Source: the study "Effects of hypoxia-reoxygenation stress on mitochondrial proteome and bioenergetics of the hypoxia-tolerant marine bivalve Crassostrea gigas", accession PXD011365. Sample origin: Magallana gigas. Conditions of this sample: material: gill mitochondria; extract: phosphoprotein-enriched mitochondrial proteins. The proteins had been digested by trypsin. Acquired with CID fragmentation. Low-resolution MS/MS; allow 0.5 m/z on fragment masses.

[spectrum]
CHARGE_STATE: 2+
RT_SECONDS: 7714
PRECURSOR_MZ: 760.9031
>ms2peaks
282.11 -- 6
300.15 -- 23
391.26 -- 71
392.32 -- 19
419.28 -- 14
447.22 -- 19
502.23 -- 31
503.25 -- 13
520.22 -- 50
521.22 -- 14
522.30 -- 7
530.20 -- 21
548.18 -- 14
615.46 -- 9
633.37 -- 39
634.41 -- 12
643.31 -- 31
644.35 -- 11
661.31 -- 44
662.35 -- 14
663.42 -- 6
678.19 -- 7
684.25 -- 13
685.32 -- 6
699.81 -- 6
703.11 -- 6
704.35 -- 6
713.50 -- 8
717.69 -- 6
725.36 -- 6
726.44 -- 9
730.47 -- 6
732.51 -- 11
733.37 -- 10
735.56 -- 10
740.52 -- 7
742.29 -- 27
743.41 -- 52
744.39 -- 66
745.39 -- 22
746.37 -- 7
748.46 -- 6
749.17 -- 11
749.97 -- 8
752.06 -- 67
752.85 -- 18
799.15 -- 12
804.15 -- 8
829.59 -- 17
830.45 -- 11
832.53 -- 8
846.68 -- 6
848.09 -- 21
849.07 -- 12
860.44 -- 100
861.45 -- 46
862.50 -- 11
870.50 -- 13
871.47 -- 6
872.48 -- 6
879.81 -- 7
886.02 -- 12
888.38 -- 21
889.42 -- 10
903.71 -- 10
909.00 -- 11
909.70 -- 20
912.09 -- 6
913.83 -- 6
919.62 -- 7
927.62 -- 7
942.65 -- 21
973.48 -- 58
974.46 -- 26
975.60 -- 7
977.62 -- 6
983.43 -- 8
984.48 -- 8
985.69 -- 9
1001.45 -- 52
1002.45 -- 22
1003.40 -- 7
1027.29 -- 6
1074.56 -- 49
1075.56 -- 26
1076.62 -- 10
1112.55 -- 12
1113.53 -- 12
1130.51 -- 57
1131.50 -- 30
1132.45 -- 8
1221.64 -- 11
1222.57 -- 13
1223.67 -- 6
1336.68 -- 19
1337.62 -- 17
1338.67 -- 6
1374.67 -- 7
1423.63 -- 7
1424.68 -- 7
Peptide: PSDFTLVQLEPFK
ID confidence: 0.99
Chemical formula: C72H109N15O21 | Calculated monoisotopic mass: 1519.7922 Da | Precursor error: -0.4 ppm | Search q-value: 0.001 | Observed mass: 1519.792 Da
Fragment matches: b3-H2O = 282.11, b3 = 300.15, y3 = 391.26, y3 M+1 = 392.32, b4 = 447.22, y4-H2O = 502.23, y4 = 520.22, y4 M+1 = 521.22, b5-H2O = 530.20, b5 = 548.18, y5 = 633.37, y5 M+1 = 634.41, b6-H2O = 643.31, b6-H2O M+1 = 644.35, b6 = 661.31, b6 M+1 = 662.35, b7-H2O = 742.29, parent-H2O^2+ = 752.06, y7 = 860.44, y7 M+1 = 861.45, b8 = 888.38, b8 M+1 = 889.42, y8 = 973.48, y8 M+1 = 974.46, b9-H2O = 983.43, b9 = 1001.45, b9 M+1 = 1002.45, y9 = 1074.56, y9 M+1 = 1075.56, b10-H2O = 1112.55, b10 = 1130.51, b10 M+1 = 1131.50, y10 = 1221.64, y11 = 1336.68, y11 M+1 = 1337.62, b12 = 1374.67, y12 = 1423.63, y12 M+1 = 1424.68